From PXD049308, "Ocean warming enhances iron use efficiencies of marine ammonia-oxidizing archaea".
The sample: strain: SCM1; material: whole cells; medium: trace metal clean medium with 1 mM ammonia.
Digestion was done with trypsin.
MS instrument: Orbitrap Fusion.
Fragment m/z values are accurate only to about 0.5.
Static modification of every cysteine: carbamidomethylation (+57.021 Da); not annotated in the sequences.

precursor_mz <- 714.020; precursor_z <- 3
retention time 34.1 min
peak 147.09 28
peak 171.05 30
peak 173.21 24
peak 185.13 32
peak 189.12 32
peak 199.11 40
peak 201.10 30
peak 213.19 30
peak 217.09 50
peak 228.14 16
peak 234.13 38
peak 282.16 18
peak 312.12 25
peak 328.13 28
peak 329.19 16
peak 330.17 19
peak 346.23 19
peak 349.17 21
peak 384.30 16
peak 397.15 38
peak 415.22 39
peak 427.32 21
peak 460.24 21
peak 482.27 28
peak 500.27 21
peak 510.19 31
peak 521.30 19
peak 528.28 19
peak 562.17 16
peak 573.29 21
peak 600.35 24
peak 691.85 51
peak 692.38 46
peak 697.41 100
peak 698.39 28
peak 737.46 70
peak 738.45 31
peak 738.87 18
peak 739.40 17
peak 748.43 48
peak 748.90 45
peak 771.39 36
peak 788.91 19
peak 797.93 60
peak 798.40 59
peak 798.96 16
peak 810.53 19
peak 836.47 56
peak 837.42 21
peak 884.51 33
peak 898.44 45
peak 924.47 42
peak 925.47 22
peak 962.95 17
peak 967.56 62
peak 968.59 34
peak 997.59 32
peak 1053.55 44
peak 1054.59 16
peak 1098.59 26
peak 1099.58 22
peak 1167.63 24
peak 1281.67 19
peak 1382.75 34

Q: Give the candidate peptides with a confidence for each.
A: {"ESESIVITDLENLPNHSDK": "confident"}

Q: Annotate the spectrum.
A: 147.09 [y1+], 189.12 [a2+], 199.11 [b2-H2O+], 217.09 [b2+], 328.13 [b3-H2O+], 346.23 [b3+], 349.17 [y3+], 415.22 [b4-H2O+], 528.28 [b5-H2O+], 600.35 [y5+], 691.85 [y12++], 697.41 [y6+], 698.39 [y6+ isotope], 748.43 [y13++], 771.39 [b14++], 788.91 [y14-H2O++], 797.93 [y14++], 810.53 [y7+], 898.44 [y16++], 924.47 [y8+], 925.47 [y8+ isotope], 962.95 [y17++], 997.59 [b18++], 1053.55 [y9+], 1054.59 [y9+ isotope], 1281.67 [y11+], 1382.75 [y12+]

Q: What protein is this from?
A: Precorrin-3B C17-methyltransferase (Nmar_1752, A9A2X1), residues 203 to 221.

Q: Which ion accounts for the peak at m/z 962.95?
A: m/z 962.95: y17++, the last 17 residues (ESIVITDLENLPNHSDK), charge 2+.

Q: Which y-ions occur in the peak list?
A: y1, y3, y5, y6, y7, y8, y9, y11, y12, y13, y14, y16 and y17.